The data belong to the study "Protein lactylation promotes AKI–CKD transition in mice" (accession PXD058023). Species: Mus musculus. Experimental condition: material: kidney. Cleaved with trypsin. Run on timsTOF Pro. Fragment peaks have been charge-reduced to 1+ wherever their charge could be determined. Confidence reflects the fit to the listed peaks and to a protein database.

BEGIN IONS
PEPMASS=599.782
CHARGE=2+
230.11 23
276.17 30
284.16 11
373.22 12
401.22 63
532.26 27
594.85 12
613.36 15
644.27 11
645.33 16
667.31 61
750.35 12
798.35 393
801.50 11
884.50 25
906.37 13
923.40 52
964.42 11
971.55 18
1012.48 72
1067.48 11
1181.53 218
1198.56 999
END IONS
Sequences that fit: {"WK(hib)MEFDTR": "probable"}
Modified residues: hydroxyisobutyrylation on K2
Formula: C54H79N13O16S
Calculated monoisotopic mass: 1197.5488 Da
Bond coverage: 4 of 7
Species: Mus musculus
Peak assignments: 276.17 (y(2)); 373.22 (a(2)); 401.22 (b(2)); 532.26 (b(3)); 644.27 (b(4)-NH3); 667.31 (y(5)); 798.35 (y(6)); 906.37 (b(6)-NH3); 923.40 (b(6)); 1012.48 (y(7)); 1198.56 (parent)